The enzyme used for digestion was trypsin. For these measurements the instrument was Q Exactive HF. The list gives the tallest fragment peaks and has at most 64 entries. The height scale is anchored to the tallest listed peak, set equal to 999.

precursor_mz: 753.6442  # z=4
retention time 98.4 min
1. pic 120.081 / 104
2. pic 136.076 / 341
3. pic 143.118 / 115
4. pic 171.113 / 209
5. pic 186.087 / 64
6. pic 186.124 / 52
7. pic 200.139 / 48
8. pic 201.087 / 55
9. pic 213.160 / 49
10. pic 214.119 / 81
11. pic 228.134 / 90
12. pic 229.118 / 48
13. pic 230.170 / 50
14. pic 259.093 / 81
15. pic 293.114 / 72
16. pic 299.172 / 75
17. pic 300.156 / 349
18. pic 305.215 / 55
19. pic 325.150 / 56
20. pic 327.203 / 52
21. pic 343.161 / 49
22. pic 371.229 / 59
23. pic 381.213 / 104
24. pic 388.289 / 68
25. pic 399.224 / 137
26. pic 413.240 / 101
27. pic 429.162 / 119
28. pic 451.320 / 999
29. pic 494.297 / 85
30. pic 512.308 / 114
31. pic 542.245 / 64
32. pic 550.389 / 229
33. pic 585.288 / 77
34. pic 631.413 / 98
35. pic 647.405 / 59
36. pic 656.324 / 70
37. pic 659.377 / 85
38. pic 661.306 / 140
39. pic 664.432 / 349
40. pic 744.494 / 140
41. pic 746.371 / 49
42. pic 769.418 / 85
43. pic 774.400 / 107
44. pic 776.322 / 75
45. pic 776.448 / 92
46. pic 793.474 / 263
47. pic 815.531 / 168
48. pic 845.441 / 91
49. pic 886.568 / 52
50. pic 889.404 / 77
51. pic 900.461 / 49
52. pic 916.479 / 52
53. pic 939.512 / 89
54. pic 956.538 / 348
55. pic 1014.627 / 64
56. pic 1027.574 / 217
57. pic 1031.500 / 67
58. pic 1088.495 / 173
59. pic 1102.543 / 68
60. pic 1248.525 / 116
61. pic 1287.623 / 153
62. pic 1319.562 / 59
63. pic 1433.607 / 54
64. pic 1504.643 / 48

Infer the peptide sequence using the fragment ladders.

With m/z 753.6442 and charge 4+, the precursor has a neutral mass of 3010.548 Da.

y series from the C-terminal end, starting value H2O + H+ (19.018):
y1 451.320: +432.302 = K(+304.21)
y2 550.389: +99.069 = V
y3 664.432: +114.043 = N
y4 793.474: +129.042 = E
y5 956.538: +163.064 = Y
y6 1027.574: +71.036 = A
MH+ exceeds the last y ion by 1983.98, corresponding to a stretch that the mass alone does not identify

The b ions, taken from the N-terminus, build up from a proton (1.007):
b2 171.113: +170.106 = a gap (could be A + V, or G + L/I, in either order)
b3 300.156: +129.043 = E
b4 399.224: +99.068 = V
b5 512.308: +113.084 = L/I
b6 659.377: +147.069 = F
b7 774.400: +115.023 = D
b8 845.441: +71.041 = A
b9 916.479: +71.038 = A
b10 1031.500: +115.021 = D
b11 1102.543: +71.043 = A
b13 1287.623: +185.080 = a gap (could be A + N, or G + Q, in either order)

The complement of y 1027.574 lies 697.37 from b 1287.623: a stretch that the mass alone does not identify

The steps fix [gap 170.106]EVLFDAADA[gap 185.080][gap 697.37]AYENVK(+304.21), where a mass stands for residues that they leave open. L stands for leucine or isoleucine, which have the same mass.

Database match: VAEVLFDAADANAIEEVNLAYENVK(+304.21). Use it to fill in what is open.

Gap 170.106 -> VA (170.106)
Gap 185.080 -> NA (185.080)
Gap 697.37 -> IEEVNL (697.365)
Calculated mass 3010.546 Da; observed 3010.548 Da.

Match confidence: 99%
Fragment ions: immonium F = 120.081, immonium Y = 136.076, a2+ = 143.118, b2+ = 171.113, int. AN = 186.087, int. VN-CO = 186.124, int. NL-CO = 200.139, int. AE = 201.087, int. VL = 213.160, int. VN = 214.119, int. NL = 228.134, int. EV = 229.118, int. EE = 259.093, int. YE = 293.114, int. NAI = 299.172, b3+ = 300.156, whole tag = 305.215, int. EVN-H2O = 325.150, int. VNL = 327.203, int. EVN = 343.161, a4+ = 371.229, b4-H2O+ = 381.213, b4+ = 399.224, int. AEVL = 413.240, y1+ = 451.320, b5-H2O+ = 494.297, b5+ = 512.308, y2+ = 550.389, y3-NH3+ = 647.405, b6+ = 659.377, y3+ = 664.432, b7+ = 774.400, y4-NH3+ = 776.448, y4+ = 793.474, b8+ = 845.441, b9+ = 916.479, y5-NH3+ = 939.512, y5+ = 956.538, y6+ = 1027.574, b10+ = 1031.500, b11+ = 1102.543, b13+ = 1287.623